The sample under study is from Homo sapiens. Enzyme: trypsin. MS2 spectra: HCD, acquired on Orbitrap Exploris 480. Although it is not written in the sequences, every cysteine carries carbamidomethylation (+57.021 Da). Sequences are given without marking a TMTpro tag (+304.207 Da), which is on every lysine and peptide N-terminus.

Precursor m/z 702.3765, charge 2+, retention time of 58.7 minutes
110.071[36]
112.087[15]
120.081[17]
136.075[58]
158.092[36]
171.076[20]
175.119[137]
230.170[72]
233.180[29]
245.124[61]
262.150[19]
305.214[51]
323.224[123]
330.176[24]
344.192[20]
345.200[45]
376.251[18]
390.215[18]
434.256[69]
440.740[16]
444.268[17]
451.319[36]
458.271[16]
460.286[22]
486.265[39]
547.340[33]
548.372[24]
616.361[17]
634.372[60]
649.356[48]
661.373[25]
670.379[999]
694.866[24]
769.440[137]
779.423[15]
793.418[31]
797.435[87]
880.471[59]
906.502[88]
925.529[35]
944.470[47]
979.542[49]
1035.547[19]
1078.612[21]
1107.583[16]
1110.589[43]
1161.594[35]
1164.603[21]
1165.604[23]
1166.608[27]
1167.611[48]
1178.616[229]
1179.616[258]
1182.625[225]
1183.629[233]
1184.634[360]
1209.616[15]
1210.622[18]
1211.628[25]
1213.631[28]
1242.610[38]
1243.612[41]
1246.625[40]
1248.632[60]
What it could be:
1) ELSYM[Oxidation]VVSR (confidence 99%)
Modified residues: oxidation on M5 | Backbone bonds with an ion: 7 of 8 | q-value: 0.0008 | Protein: CD109 antigen (CD109, Q6YHK3) | Species: Homo sapiens | Order not fixed by the main ion series: none
Annotation:
* 112.087 = imm R-NH3
* 136.075 = imm Y
* 158.092 = y1-NH3
* 175.119 = y1
* 245.124 = y2-NH3
* 262.150 = y2
* 305.214 = whole tag
* 344.192 = y3-NH3
* 434.256 = b1
* 460.286 = y4
* 547.340 = b2
* 616.361 = b3-H2O
* 634.372 = b3
* 670.379 = p-CH4SO^2
* 769.440 = a4
* 779.423 = b4-H2O
* 793.418 = y7-CH4SO
* 797.435 = b4
* 880.471 = b5-CH4SO
* 906.502 = y8-CH4SO
* 944.470 = b5
* 979.542 = b6-CH4SO
* 1078.612 = b7-CH4SO
* 1211.628 = b8-H2O